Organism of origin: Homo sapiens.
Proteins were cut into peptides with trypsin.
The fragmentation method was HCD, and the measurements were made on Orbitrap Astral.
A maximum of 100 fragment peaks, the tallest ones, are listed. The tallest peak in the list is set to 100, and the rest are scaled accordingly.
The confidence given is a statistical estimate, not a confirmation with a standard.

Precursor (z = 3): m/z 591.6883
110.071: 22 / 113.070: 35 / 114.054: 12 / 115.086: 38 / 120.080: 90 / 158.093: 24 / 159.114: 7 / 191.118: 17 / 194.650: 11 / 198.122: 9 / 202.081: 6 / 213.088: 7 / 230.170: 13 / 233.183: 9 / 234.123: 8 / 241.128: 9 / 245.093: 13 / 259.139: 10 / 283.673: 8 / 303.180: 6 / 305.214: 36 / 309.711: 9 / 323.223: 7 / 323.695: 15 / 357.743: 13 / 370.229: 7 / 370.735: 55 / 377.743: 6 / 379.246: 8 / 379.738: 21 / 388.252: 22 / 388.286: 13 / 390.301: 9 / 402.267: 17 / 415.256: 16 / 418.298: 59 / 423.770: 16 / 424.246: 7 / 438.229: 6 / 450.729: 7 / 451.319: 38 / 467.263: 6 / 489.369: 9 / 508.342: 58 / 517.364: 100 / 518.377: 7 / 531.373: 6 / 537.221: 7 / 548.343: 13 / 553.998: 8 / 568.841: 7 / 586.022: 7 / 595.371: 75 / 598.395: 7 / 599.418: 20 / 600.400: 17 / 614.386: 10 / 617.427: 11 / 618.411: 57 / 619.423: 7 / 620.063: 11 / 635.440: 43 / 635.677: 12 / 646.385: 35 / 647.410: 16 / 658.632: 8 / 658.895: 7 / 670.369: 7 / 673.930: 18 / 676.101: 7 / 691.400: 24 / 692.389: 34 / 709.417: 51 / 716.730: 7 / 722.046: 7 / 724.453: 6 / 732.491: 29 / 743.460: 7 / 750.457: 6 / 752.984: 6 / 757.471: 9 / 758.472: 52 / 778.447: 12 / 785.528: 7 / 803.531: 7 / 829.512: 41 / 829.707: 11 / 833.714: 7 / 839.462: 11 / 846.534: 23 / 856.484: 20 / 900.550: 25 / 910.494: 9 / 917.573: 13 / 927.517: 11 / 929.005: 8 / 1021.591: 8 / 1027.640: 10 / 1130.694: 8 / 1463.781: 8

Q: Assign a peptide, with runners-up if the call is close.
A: [TMTpro]-LVTR[Deamidated]AAFNSGK[TMTpro] (probable)

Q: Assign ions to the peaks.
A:
517.364	b2
120.080	imm F
595.371	y3
418.298	b1
508.342	y2
618.411	b3
758.472	b4-NH3
709.417	y4
829.512	b5-NH3
451.319	y1
305.214	intact tag
692.389	y4-NH3
900.550	b6-NH3
691.400	y4-H2O
846.534	b5
388.252	b4^2
379.738	b4-NH3^2
856.484	y5
600.400	b3-H2O
423.770	b5^2
415.256	b5-NH3^2
917.573	b6
927.517	y6
839.462	y5-NH3
259.139	internal TR[Deamidated]
910.494	y6-NH3
489.369	a2
390.301	a1
241.128	internal TR[Deamidated]-H2O
379.246	b4-H2O^2
202.081	internal NS